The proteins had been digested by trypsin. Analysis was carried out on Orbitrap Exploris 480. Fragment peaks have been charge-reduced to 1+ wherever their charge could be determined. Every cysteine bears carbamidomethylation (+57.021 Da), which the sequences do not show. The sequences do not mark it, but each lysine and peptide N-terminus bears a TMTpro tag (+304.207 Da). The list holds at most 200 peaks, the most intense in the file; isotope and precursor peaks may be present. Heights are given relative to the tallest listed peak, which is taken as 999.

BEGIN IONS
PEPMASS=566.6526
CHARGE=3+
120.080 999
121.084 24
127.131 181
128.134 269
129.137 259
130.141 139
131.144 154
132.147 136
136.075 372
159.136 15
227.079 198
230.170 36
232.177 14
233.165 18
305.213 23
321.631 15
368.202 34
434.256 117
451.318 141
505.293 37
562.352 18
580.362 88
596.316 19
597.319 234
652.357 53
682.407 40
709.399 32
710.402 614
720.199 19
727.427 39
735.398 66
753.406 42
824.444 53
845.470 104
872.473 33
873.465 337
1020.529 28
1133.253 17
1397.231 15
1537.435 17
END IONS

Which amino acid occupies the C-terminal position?
Lysine, K.

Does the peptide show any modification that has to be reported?
No modifications to list.

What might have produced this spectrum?
1. EAFTAFFEK 99%

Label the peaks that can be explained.
y1 = 451.318 | y2 = 580.362 | y3 = 727.427 | y7 2+ = 597.319 | b1 = 434.256 | b2 = 505.293 | b3 = 652.357 | b4 = 753.406 | b5 = 824.444 | y2-H2O = 562.352 | y3-NH3 = 710.402 | b4-H2O = 735.398 | immonium F = 120.080 | cleaved tag = 305.213 | reporter = 127.131 | reporter = 128.134 | reporter = 129.137 | reporter = 130.141 | reporter = 131.144 | reporter = 132.147 | immonium F iso1 = 121.084